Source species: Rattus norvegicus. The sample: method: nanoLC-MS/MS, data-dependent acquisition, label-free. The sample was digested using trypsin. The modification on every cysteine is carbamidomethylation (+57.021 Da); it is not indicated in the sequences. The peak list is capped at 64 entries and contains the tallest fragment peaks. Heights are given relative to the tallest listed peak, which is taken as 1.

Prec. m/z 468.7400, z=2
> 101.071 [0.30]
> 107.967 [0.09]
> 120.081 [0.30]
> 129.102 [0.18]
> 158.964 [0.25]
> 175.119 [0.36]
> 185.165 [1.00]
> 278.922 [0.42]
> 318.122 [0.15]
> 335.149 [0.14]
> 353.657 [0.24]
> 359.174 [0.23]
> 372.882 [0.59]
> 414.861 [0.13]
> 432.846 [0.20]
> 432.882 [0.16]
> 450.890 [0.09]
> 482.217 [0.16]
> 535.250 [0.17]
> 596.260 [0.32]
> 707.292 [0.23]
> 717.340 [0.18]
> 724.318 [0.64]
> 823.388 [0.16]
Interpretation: LVQNFCR
Confidence: confident, 99%
Bonds covered: 6 of 6; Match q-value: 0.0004; Protein: Prothrombin (F2, P18292); Neutral mass: 935.465 Da; Order not shown by the fragments: none
Ions assigned: {"y1": 175.119, "y2": 335.149, "y3": 482.217, "y4": 596.260, "y5": 724.318, "y6": 823.388, "y2-NH3": 318.122, "y5-NH3": 707.292, "a2": 185.165, "imm. Q": 101.071, "imm. F": 120.081}